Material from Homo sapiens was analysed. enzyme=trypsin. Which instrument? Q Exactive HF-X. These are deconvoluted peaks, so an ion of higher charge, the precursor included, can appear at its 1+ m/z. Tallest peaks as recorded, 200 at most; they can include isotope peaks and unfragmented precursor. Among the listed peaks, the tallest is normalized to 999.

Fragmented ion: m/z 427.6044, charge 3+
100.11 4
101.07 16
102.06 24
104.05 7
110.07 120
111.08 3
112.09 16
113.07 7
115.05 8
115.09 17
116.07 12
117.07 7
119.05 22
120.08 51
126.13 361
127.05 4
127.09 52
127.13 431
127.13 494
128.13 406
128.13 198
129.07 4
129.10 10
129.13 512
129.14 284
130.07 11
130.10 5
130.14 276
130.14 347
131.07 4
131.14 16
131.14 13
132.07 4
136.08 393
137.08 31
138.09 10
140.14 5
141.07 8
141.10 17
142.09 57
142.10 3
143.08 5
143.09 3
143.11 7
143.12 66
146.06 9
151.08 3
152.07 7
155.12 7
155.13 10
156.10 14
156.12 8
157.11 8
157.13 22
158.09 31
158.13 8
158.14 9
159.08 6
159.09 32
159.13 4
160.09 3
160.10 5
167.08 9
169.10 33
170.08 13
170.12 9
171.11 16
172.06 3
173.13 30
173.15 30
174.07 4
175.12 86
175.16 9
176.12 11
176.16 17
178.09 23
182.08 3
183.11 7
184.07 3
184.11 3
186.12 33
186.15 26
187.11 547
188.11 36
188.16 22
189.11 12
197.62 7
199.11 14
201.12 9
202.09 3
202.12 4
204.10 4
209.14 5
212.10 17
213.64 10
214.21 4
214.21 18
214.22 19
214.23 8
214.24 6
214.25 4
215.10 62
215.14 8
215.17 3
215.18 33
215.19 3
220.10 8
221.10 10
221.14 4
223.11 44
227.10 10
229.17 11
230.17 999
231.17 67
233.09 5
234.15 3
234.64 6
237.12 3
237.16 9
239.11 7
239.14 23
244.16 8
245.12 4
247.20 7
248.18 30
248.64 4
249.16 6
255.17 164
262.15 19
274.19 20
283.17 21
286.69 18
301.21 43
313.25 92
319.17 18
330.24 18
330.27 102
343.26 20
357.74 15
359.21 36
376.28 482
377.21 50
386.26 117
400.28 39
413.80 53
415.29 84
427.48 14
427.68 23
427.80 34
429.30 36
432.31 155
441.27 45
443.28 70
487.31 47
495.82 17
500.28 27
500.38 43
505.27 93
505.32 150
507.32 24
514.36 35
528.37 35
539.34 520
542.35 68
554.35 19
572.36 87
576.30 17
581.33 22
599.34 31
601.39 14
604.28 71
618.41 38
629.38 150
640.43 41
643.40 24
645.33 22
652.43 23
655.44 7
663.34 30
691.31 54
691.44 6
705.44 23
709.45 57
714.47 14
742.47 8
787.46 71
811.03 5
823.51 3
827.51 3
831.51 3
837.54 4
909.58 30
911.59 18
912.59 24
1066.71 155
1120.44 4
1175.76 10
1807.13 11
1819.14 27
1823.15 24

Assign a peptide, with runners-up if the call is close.
DVK[TMT6plex]GLYK[TMT6plex]
Posterior probability: 95%

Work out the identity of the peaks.
126.13 reporter | 127.13 reporter | 127.13 reporter | 128.13 reporter | 128.13 reporter | 129.13 reporter | 129.14 reporter | 130.14 reporter | 130.14 reporter | 131.14 reporter | 131.14 reporter | 136.08 imm(Y) | 137.08 imm(Y) M+1 | 187.11 a2 | 188.11 a2 M+1 | 215.10 b2 | 230.17 intact tag | 231.17 intact tag M+1 | 286.69 b3²⁺ | 376.28 y1 | 514.36 int. VK[TMT6plex]G | 528.37 int. K[TMT6plex]GL | 539.34 y2 | 554.35 b3-H2O | 572.36 b3 | 601.39 a4 | 629.38 b4 | 652.43 y3 | 691.44 y4-H2O | 709.45 y4 | 714.47 a5 | 742.47 b5 | 1066.71 y5

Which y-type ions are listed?
y1, y2, y3, y4 and y5.